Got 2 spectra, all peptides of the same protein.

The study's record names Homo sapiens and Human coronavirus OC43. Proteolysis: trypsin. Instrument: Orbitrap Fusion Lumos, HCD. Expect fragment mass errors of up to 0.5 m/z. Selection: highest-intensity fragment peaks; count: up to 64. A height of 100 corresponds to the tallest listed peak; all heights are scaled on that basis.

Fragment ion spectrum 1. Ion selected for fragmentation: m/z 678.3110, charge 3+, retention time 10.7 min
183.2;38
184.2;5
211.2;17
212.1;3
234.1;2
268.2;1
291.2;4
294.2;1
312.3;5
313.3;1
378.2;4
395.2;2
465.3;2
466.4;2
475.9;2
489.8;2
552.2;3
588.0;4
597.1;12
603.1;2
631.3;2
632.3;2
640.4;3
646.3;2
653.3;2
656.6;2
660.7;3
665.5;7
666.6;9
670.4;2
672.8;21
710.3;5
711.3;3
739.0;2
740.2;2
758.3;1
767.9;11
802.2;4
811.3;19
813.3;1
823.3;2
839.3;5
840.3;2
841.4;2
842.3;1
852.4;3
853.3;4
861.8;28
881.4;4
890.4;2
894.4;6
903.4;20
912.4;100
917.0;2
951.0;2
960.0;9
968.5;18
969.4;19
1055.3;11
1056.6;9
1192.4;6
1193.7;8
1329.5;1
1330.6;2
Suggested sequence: PLTTSGFHHSEEGTSSSGSK, probability 0.99
Fragment ions: 183.2 is a_2, 211.2 is b_2, 234.1 is y_2, 291.2 is y_3, 312.3 is b_3, 378.2 is y_4, 465.3 is y_5, 489.8 is b_9++, 552.2 is y_6, 597.1 is y_12++, 653.3 is y_7, 665.5 is y_13++, 710.3 is y_8, 711.3 is y_8 isotope, 811.3 is y_16++, 839.3 is y_9, 840.3 is y_9 isotope, 841.4 is b_8, 842.3 is b_8 isotope, 852.4 is y_17-H2O++, 861.8 is y_17++, 903.4 is y_18-NH3++ or y_18-H2O++, 968.5 is y_19++ or y_10, 1055.3 is y_11, 1192.4 is y_12, 1329.5 is y_13

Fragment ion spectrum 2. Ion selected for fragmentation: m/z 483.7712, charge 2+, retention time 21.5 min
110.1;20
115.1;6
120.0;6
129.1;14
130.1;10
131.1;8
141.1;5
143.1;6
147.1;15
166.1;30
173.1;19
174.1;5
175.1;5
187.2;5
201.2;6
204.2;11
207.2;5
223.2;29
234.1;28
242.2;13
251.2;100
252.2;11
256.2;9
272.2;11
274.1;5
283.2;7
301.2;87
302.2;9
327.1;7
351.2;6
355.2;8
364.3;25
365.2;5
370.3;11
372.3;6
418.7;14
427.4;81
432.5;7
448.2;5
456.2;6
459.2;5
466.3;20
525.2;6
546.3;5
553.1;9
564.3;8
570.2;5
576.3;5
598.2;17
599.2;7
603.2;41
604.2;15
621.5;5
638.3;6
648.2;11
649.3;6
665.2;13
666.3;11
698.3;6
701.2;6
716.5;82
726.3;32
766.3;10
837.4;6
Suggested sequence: LHLGSSAPGK, probability 0.99
Fragment ions: 110.1 is imm. H, 129.1 is y_1-H2O, 147.1 is y_1, 187.2 is y_2-NH3, 204.2 is y_2, 223.2 is a_2, 251.2 is b_2, 283.2 is y_3-H2O, 301.2 is y_3, 355.2 is y_4-NH3, 364.3 is b_3, 365.2 is b_3 isotope, 372.3 is y_4, 427.4 is y_9++, 459.2 is y_5, 546.3 is y_6, 603.2 is y_7, 604.2 is y_7 isotope, 648.2 is b_7-H2O, 649.3 is b_7-H2O isotope, 698.3 is y_8-H2O, 716.5 is y_8

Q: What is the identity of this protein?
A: Centrosomal protein of 170 kDa (CEP170, Q5SW79, Homo sapiens).